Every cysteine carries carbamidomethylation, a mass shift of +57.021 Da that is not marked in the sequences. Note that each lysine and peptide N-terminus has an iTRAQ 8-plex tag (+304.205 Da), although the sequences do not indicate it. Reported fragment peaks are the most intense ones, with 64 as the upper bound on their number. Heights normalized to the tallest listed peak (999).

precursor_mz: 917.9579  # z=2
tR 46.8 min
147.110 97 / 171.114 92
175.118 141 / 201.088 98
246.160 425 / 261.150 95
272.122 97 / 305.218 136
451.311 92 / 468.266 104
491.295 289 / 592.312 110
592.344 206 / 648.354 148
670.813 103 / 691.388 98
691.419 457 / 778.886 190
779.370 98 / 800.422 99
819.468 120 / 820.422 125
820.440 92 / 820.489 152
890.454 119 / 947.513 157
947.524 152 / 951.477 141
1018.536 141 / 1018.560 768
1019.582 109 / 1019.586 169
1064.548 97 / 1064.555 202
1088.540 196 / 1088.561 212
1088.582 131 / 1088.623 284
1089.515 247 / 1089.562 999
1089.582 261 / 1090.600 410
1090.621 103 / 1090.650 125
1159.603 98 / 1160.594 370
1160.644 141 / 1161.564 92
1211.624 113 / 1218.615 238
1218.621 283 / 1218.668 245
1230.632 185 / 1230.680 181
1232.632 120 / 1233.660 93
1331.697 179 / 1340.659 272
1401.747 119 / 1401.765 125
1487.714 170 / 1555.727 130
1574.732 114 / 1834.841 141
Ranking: {"YQHSMLFEFSIE": "probable"}
Mods: only the fixed ones
Calculated monoisotopic mass: 1833.8914 Da
Precursor error: +5.3 ppm
Explained intensity: 11%
Cleavages seen: 7 of 11
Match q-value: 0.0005
Observed mass: 1833.901 Da
Peak labels: 778.886 (b10-H2O++) | 779.370 (b10-NH3++) | 820.422 (b4) | 951.477 (b5) | 1064.548 (b6) | 1211.624 (b7) | 1340.659 (b8) | 1487.714 (b9) | 1574.732 (b10)
Looks chimeric with: WTVQQAAELSVAAPTIESSLDAR (3+, m/z 916.49): 175.118 (y1) | 819.468 (b4) | 890.454 (y8) | 947.524 (b5) | 1018.560 (b6) | 1088.561 (y10) | 1230.632 (y12)

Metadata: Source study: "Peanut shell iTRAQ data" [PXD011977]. Sample organism: Arachis hypogaea. Sample details: run type: fraction series; material: shell; extract: high-pH reversed-phase peptide fraction; itraq channels: mixed treatment conditions. Enzyme: trypsin. Instrument for these spectra: TripleTOF 5600.